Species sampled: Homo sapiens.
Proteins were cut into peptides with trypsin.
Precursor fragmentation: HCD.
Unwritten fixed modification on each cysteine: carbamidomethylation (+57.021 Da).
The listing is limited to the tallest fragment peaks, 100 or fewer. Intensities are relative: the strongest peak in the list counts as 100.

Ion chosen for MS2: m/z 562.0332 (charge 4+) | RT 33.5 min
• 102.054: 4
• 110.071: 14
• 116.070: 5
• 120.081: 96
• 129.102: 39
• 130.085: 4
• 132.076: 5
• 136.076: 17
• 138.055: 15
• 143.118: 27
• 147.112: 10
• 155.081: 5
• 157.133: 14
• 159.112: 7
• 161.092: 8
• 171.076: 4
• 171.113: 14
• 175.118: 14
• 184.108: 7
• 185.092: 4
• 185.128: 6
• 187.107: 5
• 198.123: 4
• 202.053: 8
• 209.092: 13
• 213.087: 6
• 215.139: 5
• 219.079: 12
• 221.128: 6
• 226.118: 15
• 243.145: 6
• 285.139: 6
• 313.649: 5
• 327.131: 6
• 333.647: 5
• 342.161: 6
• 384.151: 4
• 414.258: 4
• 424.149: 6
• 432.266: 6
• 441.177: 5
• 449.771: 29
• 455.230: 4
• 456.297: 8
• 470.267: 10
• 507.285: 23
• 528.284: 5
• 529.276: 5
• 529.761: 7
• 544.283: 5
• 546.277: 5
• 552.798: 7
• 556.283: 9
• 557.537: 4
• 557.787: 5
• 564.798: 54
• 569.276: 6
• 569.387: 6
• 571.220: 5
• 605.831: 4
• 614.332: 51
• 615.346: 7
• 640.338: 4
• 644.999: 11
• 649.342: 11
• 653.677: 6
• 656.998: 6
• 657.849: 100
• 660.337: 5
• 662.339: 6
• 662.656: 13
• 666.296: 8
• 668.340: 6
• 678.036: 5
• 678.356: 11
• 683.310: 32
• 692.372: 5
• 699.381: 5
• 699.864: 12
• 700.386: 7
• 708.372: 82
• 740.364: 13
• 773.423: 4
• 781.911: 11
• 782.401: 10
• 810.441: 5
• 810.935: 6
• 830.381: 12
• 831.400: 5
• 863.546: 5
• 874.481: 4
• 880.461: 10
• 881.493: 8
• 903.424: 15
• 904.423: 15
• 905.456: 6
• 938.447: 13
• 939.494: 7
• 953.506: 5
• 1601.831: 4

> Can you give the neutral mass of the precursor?
Taking the proton mass 1.00728 off the m/z and then multiplying by 4 gives 2244.104 Da.

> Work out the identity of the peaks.
110.071 immonium H, 120.081 immonium F, 159.112 int. SV-CO, 175.118 y1, 185.092 int. PD-CO, 187.107 int. SV, 213.087 int. PD, 226.118 b2-NH3, 243.145 b2, 285.139 b5(2+), 313.649 b6(2+), 327.131 int. PDN, 333.647 b7-NH3(2+), 342.161 b7(2+), 384.151 int. PDNG, 414.258 y6(2+), 441.177 int. PDNGG, 449.771 y7(2+), 455.230 b4, 507.285 y8(2+), 556.283 y9-NH3(2+), 557.537 p-H2O(4+), 557.787 p-NH3(4+), 564.798 y9(2+), 569.276 b5, 605.831 y10-NH3(2+), 614.332 y10(2+), 649.342 y11-NH3(2+), 657.849 y11(2+), 666.296 b7-NH3, 668.340 y18(3+), 683.310 b7, 699.381 y12-H2O(2+), 699.864 y12-NH3(2+), 708.372 y12(2+), 781.911 y13(2+), 830.381 b8, 1601.831 y14-H2O

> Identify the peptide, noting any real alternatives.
{"NKPDNGGFTSVDDAHFLVRR": "98%"}

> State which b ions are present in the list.
b2, b4, b5, b6, b7 and b8.

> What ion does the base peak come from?
For m/z 657.849, the assignment is y11(2+): the last 11 residues (SVDDAHFLVRR), charge 2+.

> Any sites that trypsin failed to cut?
Missed after R19; count 1.

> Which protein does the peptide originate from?
Histidine ammonia-lyase (HAL, P42357), residues 38 to 57.